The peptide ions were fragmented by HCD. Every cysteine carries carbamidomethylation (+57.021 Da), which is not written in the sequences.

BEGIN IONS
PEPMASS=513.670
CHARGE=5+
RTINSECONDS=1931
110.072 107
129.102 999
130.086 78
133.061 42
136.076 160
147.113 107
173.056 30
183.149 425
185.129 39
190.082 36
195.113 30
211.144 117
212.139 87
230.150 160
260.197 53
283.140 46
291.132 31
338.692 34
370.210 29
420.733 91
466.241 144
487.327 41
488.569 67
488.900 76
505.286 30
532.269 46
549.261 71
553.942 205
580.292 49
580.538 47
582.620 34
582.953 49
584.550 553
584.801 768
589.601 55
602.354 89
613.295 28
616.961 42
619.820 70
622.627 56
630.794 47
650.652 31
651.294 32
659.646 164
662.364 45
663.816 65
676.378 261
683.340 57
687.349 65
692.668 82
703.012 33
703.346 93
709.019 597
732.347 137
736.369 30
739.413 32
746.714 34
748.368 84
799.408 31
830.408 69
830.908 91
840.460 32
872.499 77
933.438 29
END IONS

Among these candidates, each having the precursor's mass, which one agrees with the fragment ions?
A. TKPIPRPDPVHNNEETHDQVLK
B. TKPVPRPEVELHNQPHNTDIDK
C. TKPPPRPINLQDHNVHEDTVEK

Which one? A, TKPIPRPDPVHNNEETHDQVLK.

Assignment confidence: secure
Ions assigned: 110.072 is imm H, 129.102 is y1-H2O, 130.086 is y1-NH3, 147.113 is y1, 212.139 is b2-H2O, 230.150 is b2, 260.197 is y2, 370.210 is y6++, 420.733 is y7++, 466.241 is int(PRPD), 487.327 is y4, 488.569 is y12+++, 488.900 is y12+++ iso1, 553.942 is y14+++, 602.354 is y5, 662.364 is int(PRPDPV), 663.816 is y11++, 676.378 is int(PIPRPD), 709.019 is y18+++, 732.347 is y12++, 739.413 is y6, 746.714 is y19+++, 830.408 is y14++, 830.908 is y14++ iso1, 840.460 is y7